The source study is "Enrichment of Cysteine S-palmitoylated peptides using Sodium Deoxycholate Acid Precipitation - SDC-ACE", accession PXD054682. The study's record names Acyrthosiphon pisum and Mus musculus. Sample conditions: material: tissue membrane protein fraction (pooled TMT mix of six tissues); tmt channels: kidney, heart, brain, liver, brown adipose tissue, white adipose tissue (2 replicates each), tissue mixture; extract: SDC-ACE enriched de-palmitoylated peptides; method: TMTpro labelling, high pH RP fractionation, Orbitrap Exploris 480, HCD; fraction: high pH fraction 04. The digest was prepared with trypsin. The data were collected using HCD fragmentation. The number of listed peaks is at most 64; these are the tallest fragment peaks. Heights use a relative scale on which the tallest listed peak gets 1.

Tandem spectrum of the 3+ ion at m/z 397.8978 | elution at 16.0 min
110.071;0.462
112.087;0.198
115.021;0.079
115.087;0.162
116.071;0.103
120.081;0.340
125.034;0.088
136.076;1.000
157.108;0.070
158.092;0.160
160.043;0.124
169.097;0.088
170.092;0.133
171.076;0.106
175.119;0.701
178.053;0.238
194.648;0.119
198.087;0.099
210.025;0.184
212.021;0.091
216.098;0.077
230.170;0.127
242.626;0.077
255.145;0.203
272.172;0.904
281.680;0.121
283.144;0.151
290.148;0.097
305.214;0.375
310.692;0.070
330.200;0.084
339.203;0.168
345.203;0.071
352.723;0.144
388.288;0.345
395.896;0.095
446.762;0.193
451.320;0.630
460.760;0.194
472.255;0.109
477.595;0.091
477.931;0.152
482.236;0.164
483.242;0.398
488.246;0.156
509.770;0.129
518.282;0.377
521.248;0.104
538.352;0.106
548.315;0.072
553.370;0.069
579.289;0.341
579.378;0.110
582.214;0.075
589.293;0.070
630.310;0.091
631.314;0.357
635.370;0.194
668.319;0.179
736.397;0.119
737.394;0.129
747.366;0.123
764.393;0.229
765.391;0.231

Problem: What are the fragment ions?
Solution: 272.172 = y2; 175.119 = y1; 305.214 = whole tag; 255.145 = y2-NH3; 112.087 = immonium R-NH3; 460.760 = b5^2; 635.370 = int(K[TMTpro]DS); 158.092 = y1-NH3; 488.246 = y4; 352.723 = b3^2; 157.108 = y1-H2O

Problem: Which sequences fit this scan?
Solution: RK[TMTpro]DSEPR
ID confidence: probable